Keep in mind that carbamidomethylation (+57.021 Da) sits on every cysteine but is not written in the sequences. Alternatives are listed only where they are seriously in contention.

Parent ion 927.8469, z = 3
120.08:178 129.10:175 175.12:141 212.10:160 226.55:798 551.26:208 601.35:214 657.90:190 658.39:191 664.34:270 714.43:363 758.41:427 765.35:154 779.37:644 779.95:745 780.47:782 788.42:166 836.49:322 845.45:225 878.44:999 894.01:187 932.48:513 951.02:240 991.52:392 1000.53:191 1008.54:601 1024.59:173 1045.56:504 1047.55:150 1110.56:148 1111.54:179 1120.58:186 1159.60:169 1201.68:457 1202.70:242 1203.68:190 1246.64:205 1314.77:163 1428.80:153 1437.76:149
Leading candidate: LIDKEGVVAVIGEVISGNSIAAGEIAEK
Assignment confidence: tentative, 60%
Labelled peaks: 129.10 is y1-H2O, 788.42 is y8, 836.49 is b8-H2O, 1024.59 is b10, 1159.60 is y12, 1246.64 is y13

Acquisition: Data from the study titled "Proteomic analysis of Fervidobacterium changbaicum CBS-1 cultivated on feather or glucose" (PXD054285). The analysed material came from Fervidobacterium changbaicum. Recorded for this sample: strain: CBS-1; genome: CP026721. The proteins were cleaved with trypsin. Note that the instrument was Orbitrap Exploris 480.